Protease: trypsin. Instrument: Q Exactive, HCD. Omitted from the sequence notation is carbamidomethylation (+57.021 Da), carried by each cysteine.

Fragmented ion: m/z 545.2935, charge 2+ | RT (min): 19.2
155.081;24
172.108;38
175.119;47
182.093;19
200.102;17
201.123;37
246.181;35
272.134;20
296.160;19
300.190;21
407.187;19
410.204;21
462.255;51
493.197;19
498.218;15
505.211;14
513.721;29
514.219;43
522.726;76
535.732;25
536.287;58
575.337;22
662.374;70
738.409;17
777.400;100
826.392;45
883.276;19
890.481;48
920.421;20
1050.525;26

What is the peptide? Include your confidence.
QALDSISEVK
Est. probability: 99%

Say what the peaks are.
172.108 -> a2, 182.093 -> b2-18, 200.102 -> b2, 201.123 -> internal SI, 246.181 -> y2, 296.160 -> b3-17, 410.204 -> b4-18, 462.255 -> y4, 498.218 -> b5-17, 536.287 -> parent-18(2+), 575.337 -> y5, 662.374 -> y6, 777.400 -> y7, 826.392 -> b8-18, 890.481 -> y8

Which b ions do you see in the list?
b2.

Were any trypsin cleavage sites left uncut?
None were missed.

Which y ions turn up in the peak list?
y2, y4, y5, y6, y7 and y8.